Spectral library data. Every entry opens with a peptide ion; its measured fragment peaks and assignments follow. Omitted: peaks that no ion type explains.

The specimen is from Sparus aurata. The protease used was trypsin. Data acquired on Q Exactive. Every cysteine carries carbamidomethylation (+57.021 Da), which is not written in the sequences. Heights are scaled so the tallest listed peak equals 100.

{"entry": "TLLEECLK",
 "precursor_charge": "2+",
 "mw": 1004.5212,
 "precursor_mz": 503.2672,
 "ions": [[74.060, 8, "a1"], [84.045, 12, "imm(E-H2O)"], [84.081, 13, "imm(K-NH3)"], [86.097, 100, "imm(L/I)"], [102.055, 4, "imm(E)"], [129.102, 14, "y1-H2O"], [130.086, 10, "y1-NH3"], [133.042, 9, "imm(C(cam))"], [147.112, 14, "y1"], [187.143, 72, "a2"], [215.138, 20, "b2"], [243.133, 4, "int. LE"], [260.196, 4, "y2"], [420.225, 5, "y3"], [549.268, 6, "y4"], [678.310, 8, "y5"], [791.392, 17, "y6"]]}
Chance of being right: 99%

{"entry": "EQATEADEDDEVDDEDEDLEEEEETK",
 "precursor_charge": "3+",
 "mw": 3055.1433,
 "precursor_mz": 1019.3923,
 "ions": [[217.081, 24, "int. DE-CO"], [231.060, 43, "int. DD"], [231.097, 21, "int. TE"], [240.097, 39, "b2-H2O"], [241.081, 23, "b2-NH3"], [245.076, 84, "int. DE"], [248.159, 59, "y2"], [259.092, 27, "int. EE"], [311.134, 28, "b3-H2O"], [342.092, 26, "int. DED-H2O"], [359.190, 23, "y3-H2O"], [360.102, 80, "int. DED"], [377.202, 32, "y3"], [412.181, 31, "b4-H2O"], [430.192, 26, "b4"], [475.129, 40, "int. DEDD"], [489.145, 25, "int. EDDE"], [506.243, 54, "y4"], [541.223, 36, "b5-H2O"], [612.260, 41, "b6-H2O"], [630.271, 24, "b6"], [635.286, 52, "y5"], [745.297, 31, "b7"], [746.317, 22, "y6-H2O"], [764.328, 90, "y6"], [875.358, 31, "y7-H2O"], [893.369, 100, "y7"], [1006.455, 51, "y8"], [1121.478, 88, "y9"], [1250.528, 43, "y10"], [1365.548, 61, "y11"], [1724.638, 56, "y14"]]}
Chance of being right: 99%

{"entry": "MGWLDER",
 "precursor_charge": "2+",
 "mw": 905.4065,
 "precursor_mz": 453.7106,
 "ions": [[84.045, 9, "imm(E-H2O)"], [86.097, 84, "imm(L/I)"], [88.039, 8, "imm(D)"], [102.055, 7, "imm(E)"], [104.053, 100, "imm(M)"], [159.091, 66, "imm(W)"], [161.074, 8, "a2"], [175.118, 21, "y1"], [189.068, 13, "b2"], [216.112, 5, "int. GW-CO"], [244.107, 11, "int. GW"], [304.160, 69, "y2"], [351.164, 9, "y5-NH3++"], [375.147, 7, "b3"], [419.187, 19, "y3"], [532.270, 29, "y4"], [718.348, 15, "y5"], [775.369, 38, "y6"]]}
Chance of being right: 99%